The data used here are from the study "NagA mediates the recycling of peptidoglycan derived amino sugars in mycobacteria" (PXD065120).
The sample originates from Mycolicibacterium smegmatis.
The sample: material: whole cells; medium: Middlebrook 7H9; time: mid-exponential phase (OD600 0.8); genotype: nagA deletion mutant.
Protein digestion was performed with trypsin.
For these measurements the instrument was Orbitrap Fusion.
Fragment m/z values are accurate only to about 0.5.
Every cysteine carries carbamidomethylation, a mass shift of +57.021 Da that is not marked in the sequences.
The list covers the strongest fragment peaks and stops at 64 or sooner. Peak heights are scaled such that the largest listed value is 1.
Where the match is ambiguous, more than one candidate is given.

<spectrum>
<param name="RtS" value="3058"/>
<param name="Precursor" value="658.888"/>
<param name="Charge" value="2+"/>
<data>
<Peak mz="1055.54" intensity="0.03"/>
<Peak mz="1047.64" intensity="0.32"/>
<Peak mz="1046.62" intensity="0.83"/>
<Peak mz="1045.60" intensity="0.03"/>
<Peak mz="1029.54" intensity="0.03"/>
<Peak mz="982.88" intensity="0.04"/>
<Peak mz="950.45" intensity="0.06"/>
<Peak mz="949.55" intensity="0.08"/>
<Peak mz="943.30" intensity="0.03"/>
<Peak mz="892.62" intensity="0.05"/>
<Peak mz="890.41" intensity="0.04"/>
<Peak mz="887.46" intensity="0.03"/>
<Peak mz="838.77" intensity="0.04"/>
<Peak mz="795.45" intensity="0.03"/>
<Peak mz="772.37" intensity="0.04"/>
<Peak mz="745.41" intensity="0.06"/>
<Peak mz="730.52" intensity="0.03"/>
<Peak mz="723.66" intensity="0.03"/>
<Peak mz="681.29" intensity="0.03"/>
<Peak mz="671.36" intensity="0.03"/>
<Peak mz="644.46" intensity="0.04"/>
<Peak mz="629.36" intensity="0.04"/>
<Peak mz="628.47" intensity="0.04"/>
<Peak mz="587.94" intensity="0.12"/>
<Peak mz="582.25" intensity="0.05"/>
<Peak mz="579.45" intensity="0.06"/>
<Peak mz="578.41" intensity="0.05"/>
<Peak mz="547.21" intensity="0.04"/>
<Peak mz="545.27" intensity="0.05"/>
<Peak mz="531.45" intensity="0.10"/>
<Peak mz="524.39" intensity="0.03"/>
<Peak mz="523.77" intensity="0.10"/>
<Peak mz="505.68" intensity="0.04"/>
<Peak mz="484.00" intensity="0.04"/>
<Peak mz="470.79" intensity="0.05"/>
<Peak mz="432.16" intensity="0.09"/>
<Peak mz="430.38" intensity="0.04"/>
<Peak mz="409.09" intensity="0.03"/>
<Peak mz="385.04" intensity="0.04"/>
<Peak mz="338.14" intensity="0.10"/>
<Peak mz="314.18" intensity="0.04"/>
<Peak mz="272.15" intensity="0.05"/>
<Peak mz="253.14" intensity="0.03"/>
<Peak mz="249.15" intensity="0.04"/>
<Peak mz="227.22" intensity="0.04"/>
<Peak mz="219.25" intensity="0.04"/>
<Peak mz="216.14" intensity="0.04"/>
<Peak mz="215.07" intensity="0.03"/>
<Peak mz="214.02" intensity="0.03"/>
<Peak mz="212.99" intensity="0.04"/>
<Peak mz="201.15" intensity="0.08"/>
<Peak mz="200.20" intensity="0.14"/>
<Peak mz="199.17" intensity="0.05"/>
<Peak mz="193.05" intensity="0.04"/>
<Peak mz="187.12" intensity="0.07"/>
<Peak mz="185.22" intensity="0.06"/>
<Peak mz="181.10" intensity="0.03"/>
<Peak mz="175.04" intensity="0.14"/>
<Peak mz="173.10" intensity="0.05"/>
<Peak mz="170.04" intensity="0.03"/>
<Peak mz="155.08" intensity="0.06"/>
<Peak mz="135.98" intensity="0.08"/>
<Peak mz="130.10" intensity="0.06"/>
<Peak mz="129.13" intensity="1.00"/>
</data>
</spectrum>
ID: AAKPGFTLVSLGR
Confidence: high, 99%
Mods: none
Elemental formula: C60H101N17O16
Calculated monoisotopic mass: 1315.7612 Da
Intensity explained: 40%
Bond coverage: 9 of 12
Protein: D-isomer specific 2-hydroxyacid dehydrogenase, NAD-binding (MSMEG_3422, A0QXT8)
Protein positions: 244-256
Observed mass: 1315.761 Da
Annotated peaks:
y1 175.04
y4 432.16
y5 531.45
y6 644.46
y7 745.41
y8 892.62
y9 949.55
y10 1046.62
y10²⁺ 523.77
y11²⁺ 587.94
y2-NH3 215.07
y10-NH3 1029.54
b3-H2O 253.14
y9 13C 950.45
y10 13C 1047.64